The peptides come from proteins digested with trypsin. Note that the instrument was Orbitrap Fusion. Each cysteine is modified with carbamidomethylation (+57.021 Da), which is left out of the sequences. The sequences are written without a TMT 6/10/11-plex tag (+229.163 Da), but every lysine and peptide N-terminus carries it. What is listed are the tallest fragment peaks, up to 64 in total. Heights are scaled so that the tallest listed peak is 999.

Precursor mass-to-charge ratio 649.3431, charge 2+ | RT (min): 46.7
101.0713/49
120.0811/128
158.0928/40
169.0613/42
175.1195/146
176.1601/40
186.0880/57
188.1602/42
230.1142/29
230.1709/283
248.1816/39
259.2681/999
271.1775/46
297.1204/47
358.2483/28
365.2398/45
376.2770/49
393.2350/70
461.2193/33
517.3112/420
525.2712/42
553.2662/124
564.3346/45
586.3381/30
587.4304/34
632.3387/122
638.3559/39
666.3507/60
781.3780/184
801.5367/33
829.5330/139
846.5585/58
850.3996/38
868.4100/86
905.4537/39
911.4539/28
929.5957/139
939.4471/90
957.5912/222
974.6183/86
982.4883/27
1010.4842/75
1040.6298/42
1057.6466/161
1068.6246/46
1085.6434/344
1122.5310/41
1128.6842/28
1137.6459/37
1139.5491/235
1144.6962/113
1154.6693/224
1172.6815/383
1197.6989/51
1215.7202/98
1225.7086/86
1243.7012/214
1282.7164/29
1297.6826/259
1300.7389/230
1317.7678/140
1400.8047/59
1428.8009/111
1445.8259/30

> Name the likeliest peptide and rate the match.
1) YCIN[+0.9840]SAALR | 99%

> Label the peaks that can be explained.
  517.3112 y5+
  230.1709 tag ion
  1297.6826 precursor+
  781.3780 b4+
  175.1195 y1+
  553.2662 b2+
  632.3387 y6+
  939.4471 b6+
  868.4100 b5+
  1010.4842 b7+
  393.2350 b1+
  666.3507 b3+
  271.1775 y2-NH3+
  365.2398 a1+
  525.2712 a2+
  158.0928 y1-NH3+
  905.4537 y8+
  638.3559 a3+
  850.3996 b5-H2O+
  230.1142 internal SAA
  911.4539 a6+
  982.4883 a7+

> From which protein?
Peptide methionine sulfoxide reductase MsrB (msrB, P54155), residues 114 to 122.

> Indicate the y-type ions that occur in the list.
y1, y5, y6 and y8.